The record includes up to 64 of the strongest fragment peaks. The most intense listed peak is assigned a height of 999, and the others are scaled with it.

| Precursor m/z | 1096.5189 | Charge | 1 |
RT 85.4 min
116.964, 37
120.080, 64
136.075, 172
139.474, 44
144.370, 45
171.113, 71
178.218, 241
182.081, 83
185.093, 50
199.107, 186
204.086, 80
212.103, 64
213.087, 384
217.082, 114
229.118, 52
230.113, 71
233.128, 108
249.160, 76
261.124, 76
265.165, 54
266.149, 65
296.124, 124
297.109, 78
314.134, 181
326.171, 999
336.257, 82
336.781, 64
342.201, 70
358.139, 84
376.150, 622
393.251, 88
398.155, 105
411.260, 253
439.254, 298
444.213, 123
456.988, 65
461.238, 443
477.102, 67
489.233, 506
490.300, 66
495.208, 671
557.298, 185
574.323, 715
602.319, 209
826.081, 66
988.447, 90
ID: YPDLLPTDY
Chance of being right: 0.99
Modified residues: none | Calculated mass: 1095.5124 Da | Cleavages seen: 7 of 8 | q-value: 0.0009 | Residues whose order the peaks leave open: Y1-P2
Labelled peaks:
136.075	Imm-Y
182.081	y1
233.128	a2
261.124	b2
296.124	int(PTD-H2O)
297.109	y2
314.134	int(PTD)
326.171	int(PDL)
342.201	int(DLL)
376.150	b3
398.155	y3
439.254	int(PDLL)
461.238	a4
489.233	b4
495.208	y4
574.323	a5
602.319	b5

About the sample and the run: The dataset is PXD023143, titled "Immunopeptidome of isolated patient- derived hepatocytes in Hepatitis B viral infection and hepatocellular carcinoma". Taxonomy: Homo sapiens. Recorded for this sample: extract: HLA-I bound peptides (immunoprecipitation). Digestion: none; peptides measured without protease treatment. Instrument used: Orbitrap Fusion Lumos. Fragmentation used: HCD.